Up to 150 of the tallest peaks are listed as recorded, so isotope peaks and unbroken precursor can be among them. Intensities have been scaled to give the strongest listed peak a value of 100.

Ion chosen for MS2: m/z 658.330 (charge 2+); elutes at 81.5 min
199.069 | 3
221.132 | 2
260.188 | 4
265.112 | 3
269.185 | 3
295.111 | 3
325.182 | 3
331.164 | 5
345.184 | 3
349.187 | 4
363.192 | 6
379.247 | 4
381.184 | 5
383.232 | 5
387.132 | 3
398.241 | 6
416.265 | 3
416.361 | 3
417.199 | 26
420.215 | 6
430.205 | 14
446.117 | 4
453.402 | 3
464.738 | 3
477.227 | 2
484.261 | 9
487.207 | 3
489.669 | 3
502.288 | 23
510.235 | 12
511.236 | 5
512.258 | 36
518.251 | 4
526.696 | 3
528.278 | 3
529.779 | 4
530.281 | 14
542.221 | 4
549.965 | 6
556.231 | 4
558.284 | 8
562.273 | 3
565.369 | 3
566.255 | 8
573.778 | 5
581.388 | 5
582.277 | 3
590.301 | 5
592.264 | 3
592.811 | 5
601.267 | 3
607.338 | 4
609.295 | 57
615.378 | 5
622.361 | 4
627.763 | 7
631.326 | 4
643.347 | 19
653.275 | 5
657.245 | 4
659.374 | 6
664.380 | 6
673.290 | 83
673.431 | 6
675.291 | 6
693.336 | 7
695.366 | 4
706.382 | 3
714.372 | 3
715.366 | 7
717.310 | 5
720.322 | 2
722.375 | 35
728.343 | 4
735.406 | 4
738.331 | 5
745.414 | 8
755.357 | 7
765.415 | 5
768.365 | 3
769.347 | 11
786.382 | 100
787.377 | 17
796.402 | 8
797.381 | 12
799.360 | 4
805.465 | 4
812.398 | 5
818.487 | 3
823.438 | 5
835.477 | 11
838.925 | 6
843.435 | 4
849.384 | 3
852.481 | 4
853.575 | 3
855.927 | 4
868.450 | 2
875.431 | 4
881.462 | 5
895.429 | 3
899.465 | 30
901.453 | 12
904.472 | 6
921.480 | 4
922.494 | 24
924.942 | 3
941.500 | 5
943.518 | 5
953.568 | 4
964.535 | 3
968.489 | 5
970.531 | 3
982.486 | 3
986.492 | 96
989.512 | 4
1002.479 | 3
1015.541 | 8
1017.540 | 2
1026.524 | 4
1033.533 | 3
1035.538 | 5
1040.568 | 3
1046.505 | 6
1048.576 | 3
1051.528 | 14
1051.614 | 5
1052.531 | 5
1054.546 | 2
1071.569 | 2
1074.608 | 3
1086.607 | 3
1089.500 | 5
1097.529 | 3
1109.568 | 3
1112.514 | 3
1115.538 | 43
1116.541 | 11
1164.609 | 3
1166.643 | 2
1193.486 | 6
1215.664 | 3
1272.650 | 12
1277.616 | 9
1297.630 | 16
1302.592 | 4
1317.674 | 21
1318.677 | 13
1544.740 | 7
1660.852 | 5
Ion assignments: y3-H2O = 345.184 | y3 = 363.192 | b4 = 417.199 | a5 = 502.288 | y4 = 510.235 | y4 isotope = 511.236 | b5 = 530.281 | y9++ = 558.284 | y5-CH4SO = 609.295 | y5 = 673.290 | y6-H2O = 768.365 | y6-NH3 = 769.347 | y6 = 786.382 | y7-H2O = 881.462 | y7 = 899.465 | y8-CH4SO = 922.494 | y8-H2O = 968.489 | y8 = 986.492 | y9-H2O = 1097.529 | y9 = 1115.538 | y9 isotope = 1116.541
Suggested sequence: SLESLIYM(ox)STR (confidence 99%)
Modified residues: oxidation on M8
Elemental formula: C56H94N14O20S
Monoisotopic mass: 1314.6490 Da
Cleavages seen: 7 of 10
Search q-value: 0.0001
Protein: Sciellin (SCEL, O95171)
Taxon: Homo sapiens
Neutral mass: 1314.645 Da

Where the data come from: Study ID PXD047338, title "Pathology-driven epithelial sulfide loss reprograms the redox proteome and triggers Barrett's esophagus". The sample was taken from Homo sapiens. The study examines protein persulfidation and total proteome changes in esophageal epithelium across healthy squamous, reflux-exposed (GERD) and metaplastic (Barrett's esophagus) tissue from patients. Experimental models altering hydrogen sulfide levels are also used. Protease used: trypsin. The instrument was timsTOF Pro 2.